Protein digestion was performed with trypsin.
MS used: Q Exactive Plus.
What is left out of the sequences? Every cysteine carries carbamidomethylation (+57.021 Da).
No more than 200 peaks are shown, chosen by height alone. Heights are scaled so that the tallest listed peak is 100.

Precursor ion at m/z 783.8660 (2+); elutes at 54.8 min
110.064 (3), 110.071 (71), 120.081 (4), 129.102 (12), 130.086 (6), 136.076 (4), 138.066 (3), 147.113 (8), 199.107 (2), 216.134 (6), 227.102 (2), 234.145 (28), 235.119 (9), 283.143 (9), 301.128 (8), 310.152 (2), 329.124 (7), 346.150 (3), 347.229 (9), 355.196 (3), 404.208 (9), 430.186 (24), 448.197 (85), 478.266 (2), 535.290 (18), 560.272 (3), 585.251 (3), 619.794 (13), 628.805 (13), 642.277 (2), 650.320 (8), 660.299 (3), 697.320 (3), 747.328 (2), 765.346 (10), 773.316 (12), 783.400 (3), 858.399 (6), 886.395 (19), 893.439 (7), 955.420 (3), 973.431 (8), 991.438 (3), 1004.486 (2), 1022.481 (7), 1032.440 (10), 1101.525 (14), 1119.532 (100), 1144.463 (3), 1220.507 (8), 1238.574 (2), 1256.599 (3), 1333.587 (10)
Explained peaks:
- immonium H, 110.071
- immonium F, 120.081
- y1-H2O+, 129.102
- y1-NH3+, 130.086
- immonium Y, 136.076
- y1+, 147.113
- internal PE-CO, 199.107
- y2-H2O+, 216.134
- internal PE, 227.102
- y2+, 234.145
- internal HP, 235.119
- a2+, 283.143
- internal YH, 301.128
- y3+, 347.229
- internal PEK, 355.196
- b3-H2O+, 430.186
- b3+, 448.197
- y4+, 478.266
- y5+, 535.290
- y10++, 560.272
- internal PEKDD, 585.251
- y11-H2O++, 619.794
- y11++, 628.805
- internal PEKDDG, 642.277
- y6+, 650.320
- y7-H2O+, 747.328
- y7+, 765.346
- y8+, 893.439
- y9+, 1022.481
- b8+, 1032.440
- y10-H2O+, 1101.525
- y10+, 1119.532
- b10+, 1220.507
- y11-H2O+, 1238.574
- y11+, 1256.599
- b11+, 1333.587
Candidate: FYHPEKDDGMLSK
Confidence in the match: 0.99
Mods: none; Elemental formula: C70H103N17O22S; Bond coverage: 11 of 12; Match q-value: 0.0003; Residues whose order the peaks leave open: F1-Y2